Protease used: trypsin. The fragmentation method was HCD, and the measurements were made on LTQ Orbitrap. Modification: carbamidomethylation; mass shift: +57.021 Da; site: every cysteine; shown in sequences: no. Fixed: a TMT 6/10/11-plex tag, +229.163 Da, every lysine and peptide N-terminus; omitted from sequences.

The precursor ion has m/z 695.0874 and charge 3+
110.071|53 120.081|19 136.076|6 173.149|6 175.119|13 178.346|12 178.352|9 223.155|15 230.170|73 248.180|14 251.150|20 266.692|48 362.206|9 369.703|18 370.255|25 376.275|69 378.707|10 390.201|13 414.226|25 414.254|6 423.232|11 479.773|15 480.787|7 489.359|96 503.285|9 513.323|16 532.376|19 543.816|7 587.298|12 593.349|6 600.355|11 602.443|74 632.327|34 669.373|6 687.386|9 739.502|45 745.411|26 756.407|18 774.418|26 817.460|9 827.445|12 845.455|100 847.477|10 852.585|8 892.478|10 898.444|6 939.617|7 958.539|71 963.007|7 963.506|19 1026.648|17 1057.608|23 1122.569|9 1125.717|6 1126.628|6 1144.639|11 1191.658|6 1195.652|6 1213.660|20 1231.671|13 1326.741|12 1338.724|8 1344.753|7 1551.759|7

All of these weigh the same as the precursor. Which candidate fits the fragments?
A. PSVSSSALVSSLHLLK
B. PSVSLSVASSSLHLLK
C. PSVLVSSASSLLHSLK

A, PSVSSSALVSSLHLLK. b and y ions matched in the spectrum: 20 for A, 15 for B and 8 for C.

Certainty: 0.99
Assigned peaks: 845.46 [b_7]; 489.36 [y_2]; 602.44 [y_3]; 230.17 [cleaved tag]; 958.54 [b_8]; 376.28 [y_1]; 110.07 [imm H]; 739.50 [y_4]; 774.42 [b_6]; 370.26 [y_4^2]; 1057.61 [b_9]; 1213.66 [b_11-H2O]; 251.15 [LH internal]; 756.41 [b_6-H2O]; 1026.65 [y_7]; 513.32 [b_3]; 223.16 [LH-CO internal]; 1231.67 [b_11]; 1326.74 [b_12-H2O]; 827.45 [b_7-H2O]; 1144.64 [b_10]; 600.36 [b_4]; 687.39 [b_5]; 817.46 [a_7]; 852.59 [y_5]; 939.62 [y_6]; 1344.75 [b_12]; 1125.72 [y_8]; 414.25 [b_2]; 669.37 [b_5-H2O]; 1126.63 [b_10-H2O]